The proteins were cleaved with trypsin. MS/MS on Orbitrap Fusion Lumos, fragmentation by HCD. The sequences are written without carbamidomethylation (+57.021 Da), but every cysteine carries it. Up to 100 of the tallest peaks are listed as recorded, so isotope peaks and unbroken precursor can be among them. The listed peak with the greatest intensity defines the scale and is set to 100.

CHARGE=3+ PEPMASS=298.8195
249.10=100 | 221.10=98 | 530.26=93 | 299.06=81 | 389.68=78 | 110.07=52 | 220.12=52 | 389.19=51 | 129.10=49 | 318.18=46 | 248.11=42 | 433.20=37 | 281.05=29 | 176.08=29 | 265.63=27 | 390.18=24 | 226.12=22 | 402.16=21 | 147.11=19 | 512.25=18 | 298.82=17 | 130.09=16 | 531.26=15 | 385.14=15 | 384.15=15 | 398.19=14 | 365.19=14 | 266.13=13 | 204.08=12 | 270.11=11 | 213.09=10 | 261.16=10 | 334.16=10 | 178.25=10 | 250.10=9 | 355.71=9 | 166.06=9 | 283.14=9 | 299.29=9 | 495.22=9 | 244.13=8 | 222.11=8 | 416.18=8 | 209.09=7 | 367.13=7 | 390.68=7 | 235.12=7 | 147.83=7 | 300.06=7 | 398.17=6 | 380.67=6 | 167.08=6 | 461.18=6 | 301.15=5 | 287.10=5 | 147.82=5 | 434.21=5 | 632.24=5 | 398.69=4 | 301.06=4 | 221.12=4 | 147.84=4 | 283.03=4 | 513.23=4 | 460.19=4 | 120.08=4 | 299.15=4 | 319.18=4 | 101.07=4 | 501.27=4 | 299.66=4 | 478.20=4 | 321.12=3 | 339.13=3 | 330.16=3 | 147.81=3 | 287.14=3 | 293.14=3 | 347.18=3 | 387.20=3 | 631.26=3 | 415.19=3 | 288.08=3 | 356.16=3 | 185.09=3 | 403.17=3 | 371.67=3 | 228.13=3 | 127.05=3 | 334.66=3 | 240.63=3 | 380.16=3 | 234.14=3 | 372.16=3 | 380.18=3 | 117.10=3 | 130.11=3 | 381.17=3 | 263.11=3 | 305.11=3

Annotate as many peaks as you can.
101.07 is Q immonium, 110.07 is H immonium, 129.10 is y1-H2O+, 130.09 is y1-NH3+, 130.11 is y1-H2O+ iso1, 147.11 is y1+, 228.13 is b2+, 244.13 is y2-NH3+, 261.16 is y2+, 265.63 is y5++, 270.11 is internal-PN(+0.98)G, 287.10 is internal-N(+0.98)GN, 293.14 is precursor-NH3+++, 298.82 is precursor+++, 299.15 is precursor+++ iso1, 301.15 is y3-NH3+, 318.18 is y3+, 319.18 is y3+ iso1, 334.16 is y6++, 334.66 is y6++ iso1, 347.18 is b3-H2O+, 365.19 is b3+, 384.15 is internal-PN(+0.98)GN, 389.68 is y7-NH3++, 390.18 is y7-NH3++ iso1, 390.68 is y7-NH3++ iso2, 398.19 is y7++, 398.69 is y7++ iso1, 415.19 is y4-H2O+, 416.18 is y4-NH3+, 433.20 is y4+, 434.21 is y4+ iso1, 478.20 is internal-QHPN(+0.98), 513.23 is y5-NH3+, 530.26 is y5+, 531.26 is y5+ iso1

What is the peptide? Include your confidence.
VQHPN(+0.98)GNK, 99%

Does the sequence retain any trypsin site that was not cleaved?
No missed cleavages.

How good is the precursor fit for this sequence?
With a calculated m/z of 298.8191, the error comes to +1.3 ppm.

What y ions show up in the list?
y1, y2, y3, y4, y5, y6 and y7.

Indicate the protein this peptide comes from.
Immunoglobulin heavy constant mu (IGHM, P01871), residues 90 to 97 (not unique: other genes encoding it, 1).